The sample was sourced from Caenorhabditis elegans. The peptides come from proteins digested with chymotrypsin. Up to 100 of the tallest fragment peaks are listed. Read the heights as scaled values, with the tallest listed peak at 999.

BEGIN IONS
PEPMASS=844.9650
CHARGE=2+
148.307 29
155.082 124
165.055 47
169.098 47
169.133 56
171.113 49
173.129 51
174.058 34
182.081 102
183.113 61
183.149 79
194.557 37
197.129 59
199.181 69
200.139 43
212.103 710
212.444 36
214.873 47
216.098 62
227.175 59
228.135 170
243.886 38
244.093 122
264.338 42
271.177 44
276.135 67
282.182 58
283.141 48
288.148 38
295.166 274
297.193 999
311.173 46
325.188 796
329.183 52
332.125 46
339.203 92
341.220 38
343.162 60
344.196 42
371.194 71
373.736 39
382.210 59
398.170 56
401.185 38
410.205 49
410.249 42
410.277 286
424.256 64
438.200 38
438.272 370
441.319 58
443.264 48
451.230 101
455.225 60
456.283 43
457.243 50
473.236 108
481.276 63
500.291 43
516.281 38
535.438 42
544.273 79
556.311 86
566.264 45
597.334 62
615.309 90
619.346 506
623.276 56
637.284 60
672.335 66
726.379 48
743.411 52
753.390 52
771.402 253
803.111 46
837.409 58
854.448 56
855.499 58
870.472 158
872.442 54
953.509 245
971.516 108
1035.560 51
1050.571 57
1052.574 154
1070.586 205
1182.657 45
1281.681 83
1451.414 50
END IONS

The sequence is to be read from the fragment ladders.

For precursor m/z 844.9650 and charge 2+: neutral mass 1687.915 Da.

Here is the y series, read from the C-terminus and starting from water plus a proton (19.018):
y1 182.081: +163.063 = Y
y2 295.166: +113.085 = L/I
y? 619.346: +324.180 = unidentified residues
From: last y ion; to: whole peptide (MH+); difference: 1069.58 = unidentified residues

The b-ion series, read from the N-terminus, with a start of 1.007 (one proton):
b2 216.098: +215.091 = perhaps N + T, or Q + S (order unknown)
b3 344.196: +128.098 = K
b4 473.236: +129.040 = E
b5 544.273: +71.037 = A
b6 615.309: +71.036 = A
b7 672.335: +57.026 = G
b8 771.402: +99.067 = V
b9 870.472: +99.070 = V
b10 971.516: +101.044 = T
b11 1070.586: +99.070 = V
b? 1281.681: +211.095 = perhaps N + P (order unknown)
Interval from the last b ion to the full peptide (MH+ less H2O): 389.23 = unidentified residues

b 1281.681 plus y 295.166 differs from the neutral mass plus two protons by 113.08 = L/I

These steps get as far as [gap 215.091]KEAAGVVTV[gap 211.095]LLY, leaving the gaps open. Each L may be isoleucine.

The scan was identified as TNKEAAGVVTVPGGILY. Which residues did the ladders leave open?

TN weighs 215.091, for the gap of 215.091.
PGG weighs 211.096, for the gap of 211.095.
Calculated mass 1687.914 Da; observed 1687.915 Da.

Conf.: 99%
Fragment matches: 182.081 [y1]; 212.103 [internal-PGG]; 216.098 [b2]; 228.135 [internal-AGV]; 295.166 [y2]; 311.173 [internal-VPGG]; 325.188 [internal-PGGI]; 329.183 [internal-KEA]; 341.220 [internal-GGIL]; 344.196 [b3]; 438.272 [internal-PGGIL]; 455.225 [b4-H2O]; 473.236 [b4]; 516.281 [a5]; 544.273 [b5]; 615.309 [b6]; 619.346 [y6]; 672.335 [b7]; 743.411 [a8]; 753.390 [b8-H2O]; 771.402 [b8]; 870.472 [b9]; 953.509 [b10-H2O]; 971.516 [b10]; 1052.574 [b11-H2O]; 1070.586 [b11]; 1281.681 [b14]